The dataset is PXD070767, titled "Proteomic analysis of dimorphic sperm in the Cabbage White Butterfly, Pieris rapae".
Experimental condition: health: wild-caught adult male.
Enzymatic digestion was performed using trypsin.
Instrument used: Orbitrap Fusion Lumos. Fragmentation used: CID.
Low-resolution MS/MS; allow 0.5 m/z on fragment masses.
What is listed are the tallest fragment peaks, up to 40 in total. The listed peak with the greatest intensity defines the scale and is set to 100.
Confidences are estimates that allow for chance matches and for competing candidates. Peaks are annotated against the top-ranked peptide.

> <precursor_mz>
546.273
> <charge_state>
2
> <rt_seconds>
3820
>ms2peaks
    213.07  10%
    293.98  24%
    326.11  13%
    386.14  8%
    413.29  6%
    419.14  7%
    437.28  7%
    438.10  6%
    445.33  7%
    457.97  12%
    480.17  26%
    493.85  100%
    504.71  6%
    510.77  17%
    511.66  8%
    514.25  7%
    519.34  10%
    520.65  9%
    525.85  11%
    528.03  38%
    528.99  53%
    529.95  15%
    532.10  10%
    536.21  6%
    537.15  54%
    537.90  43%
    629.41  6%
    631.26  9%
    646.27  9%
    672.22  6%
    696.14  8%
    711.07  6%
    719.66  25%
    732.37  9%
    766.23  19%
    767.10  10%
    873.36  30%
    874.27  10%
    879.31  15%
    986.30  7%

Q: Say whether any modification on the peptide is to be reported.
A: Yes, carbamidomethylation on C6.

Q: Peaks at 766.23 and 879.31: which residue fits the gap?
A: The gap comes to 113.08. The residue that fits is leucine or isoleucine (L/I), residue mass 113.08.

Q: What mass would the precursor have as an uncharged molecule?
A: 1090.531 Da, i.e. (m/z − 1.00728) × 2.

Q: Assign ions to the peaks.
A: y7 = 766.23, y8 +I = 879.31, b2 +VI = 213.07, b3 +I = 326.11, b4 +S = 413.29, b8 = 873.36, b9 +L = 986.30, y4-H2O = 386.14, precursor-H2O^2+ = 537.15, y7 isotope = 767.10, b8 isotope = 874.27

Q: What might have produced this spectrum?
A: {"VIISDC(cam)GQLS": "firm, 99%"}

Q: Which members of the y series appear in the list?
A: y7 and y8.

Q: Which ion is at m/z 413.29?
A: mz=413.29; ion=b4; description=the first 4 residues (VIIS), charge 1+

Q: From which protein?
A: Peptidyl-prolyl cis-trans isomerase (PIBRA_LOCUS11791, A0A9P0TTI8, Pieris brassicae), residues 156 to 165 (not unique: other genes encoding it, 1).